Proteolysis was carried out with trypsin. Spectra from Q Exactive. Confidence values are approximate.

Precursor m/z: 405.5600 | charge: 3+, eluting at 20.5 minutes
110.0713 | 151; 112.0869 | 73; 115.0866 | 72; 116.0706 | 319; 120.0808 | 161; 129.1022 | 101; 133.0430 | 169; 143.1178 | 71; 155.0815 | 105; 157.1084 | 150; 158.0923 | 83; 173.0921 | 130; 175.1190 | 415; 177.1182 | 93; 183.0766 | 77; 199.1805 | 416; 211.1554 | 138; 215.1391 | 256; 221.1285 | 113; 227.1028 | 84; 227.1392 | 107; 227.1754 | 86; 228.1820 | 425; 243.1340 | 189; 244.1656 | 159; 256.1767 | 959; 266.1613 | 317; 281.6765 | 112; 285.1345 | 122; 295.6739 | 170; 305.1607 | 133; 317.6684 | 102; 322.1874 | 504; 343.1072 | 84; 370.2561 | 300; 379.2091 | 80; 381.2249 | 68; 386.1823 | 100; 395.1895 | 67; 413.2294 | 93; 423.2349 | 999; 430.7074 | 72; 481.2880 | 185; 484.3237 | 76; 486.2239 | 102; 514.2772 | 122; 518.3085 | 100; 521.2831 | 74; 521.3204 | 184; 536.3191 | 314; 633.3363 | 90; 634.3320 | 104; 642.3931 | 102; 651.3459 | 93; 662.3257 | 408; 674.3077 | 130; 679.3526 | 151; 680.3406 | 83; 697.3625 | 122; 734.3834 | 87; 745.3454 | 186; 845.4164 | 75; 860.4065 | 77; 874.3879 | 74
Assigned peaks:
y3: 423.2349
b2: 256.1767
y2: 322.1874
a2: 228.1820
y1: 175.1190
b6-17: 662.3257
y4: 536.3191
internal-LT: 215.1391
b4: 481.2880
b2-17^2: 120.0808
b6: 679.3526
y1-18: 157.1084
y2-17: 305.1607
y4-18: 518.3085
b3^2: 177.1182
y5: 651.3459
y5-18: 633.3363
y6: 734.3834
y1-17: 158.0923
y7-17: 845.4164
imm R-17: 112.0869
Best hit: RVPQT[Dehydrated]DLTFR, 80% or RVPQTD[Dehydrated]LTFR, 10%
Localization is not certain.
Neutral mass: 1213.658 Da